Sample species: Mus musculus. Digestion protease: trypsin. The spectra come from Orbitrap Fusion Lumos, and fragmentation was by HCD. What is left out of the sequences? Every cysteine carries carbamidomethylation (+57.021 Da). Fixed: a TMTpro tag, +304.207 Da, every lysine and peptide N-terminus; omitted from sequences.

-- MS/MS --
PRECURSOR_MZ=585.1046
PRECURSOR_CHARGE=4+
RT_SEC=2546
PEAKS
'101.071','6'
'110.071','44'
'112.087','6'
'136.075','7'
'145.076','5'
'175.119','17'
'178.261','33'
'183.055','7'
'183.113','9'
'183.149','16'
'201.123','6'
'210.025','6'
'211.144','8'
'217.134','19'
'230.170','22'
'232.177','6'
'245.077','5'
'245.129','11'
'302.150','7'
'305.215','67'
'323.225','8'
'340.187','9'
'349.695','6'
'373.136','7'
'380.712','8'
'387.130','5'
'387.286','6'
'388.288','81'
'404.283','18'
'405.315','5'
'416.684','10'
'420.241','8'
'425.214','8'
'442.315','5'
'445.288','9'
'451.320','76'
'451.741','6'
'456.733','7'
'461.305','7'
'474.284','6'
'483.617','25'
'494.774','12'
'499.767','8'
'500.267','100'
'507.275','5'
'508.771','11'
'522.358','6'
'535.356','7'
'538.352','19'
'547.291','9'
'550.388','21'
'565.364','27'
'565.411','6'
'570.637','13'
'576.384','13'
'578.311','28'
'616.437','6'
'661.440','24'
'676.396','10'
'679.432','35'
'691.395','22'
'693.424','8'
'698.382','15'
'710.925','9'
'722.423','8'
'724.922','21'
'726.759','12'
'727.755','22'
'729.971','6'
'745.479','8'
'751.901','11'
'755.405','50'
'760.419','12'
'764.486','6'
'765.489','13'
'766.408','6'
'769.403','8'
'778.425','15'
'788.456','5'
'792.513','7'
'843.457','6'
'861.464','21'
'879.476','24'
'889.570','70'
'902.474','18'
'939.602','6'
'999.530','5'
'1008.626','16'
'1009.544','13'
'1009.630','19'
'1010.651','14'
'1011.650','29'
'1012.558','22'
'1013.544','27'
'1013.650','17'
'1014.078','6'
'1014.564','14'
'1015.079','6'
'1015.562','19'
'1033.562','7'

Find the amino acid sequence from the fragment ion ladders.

A neutral mass of 2336.389 Da follows from the precursor at m/z 585.1046 with charge 4+.

The y ladder begins at 19.018 (water plus a proton) and is read from the C-terminus:
y1 451.320: +432.302 = K(+304.21)
y2 550.388: +99.068 = V
y3 679.432: +129.044 = E
y4 792.513: +113.081 = L/I
y5 889.570: +97.057 = P
Mass difference, last y ion to MH+: 1447.83 = an open gap

b series, reading in from the N-terminus, initial value a proton (1.007):
b1 420.241: +419.234 = D with the terminal +304.21
b2 507.275: +87.034 = S
b3 578.311: +71.036 = A
b4 691.395: +113.084 = L/I
b5 778.425: +87.030 = S
b6 879.476: +101.051 = T

Given the precursor mass, the b ion at 879.476 and the y ion at 889.570 break bonds that are 569.36 apart: perhaps H + K(+304.21) (order unknown)

Reading, N- to C-terminus: DSALST<569.36>PLEVK (unresolved stretches are given as masses). L stands for leucine or isoleucine, which have the same mass.

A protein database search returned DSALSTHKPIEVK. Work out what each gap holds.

The gap of 569.36 is HK[TMTpro], calculated 569.361.
The whole peptide comes to 2336.389 Da, against 2336.389 measured.

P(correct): 99%
Peaks accounted for: immonium H = 110.071; cleaved tag = 305.215; int PIE = 340.187; b1 = 420.241; y5²⁺ = 445.288; y1 = 451.320; b8³⁺ = 483.617; b7-H2O²⁺ = 499.767; b2 = 507.275; b7²⁺ = 508.771; y2 = 550.388; b3 = 578.311; y6²⁺ = 661.440; y3 = 679.432; b4 = 691.395; b8²⁺ = 724.922; y7²⁺ = 729.971; b5-H2O = 760.419; b5 = 778.425; y4 = 792.513; b6-H2O = 861.464; b6 = 879.476; y5 = 889.570